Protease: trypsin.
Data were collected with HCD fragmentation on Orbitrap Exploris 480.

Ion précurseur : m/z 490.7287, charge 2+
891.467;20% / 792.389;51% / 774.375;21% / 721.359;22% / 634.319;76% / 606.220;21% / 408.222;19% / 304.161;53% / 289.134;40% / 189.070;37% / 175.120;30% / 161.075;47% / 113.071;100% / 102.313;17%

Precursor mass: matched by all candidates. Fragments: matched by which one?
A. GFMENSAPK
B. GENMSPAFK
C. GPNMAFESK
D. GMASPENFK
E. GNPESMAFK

Option D.

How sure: very strong, 99%
Assignments:
  161.075 a_2
  189.070 b_2
  408.222 y_3
  634.319 y_5
  721.359 y_6
  774.375 y_7-H2O
  792.389 y_7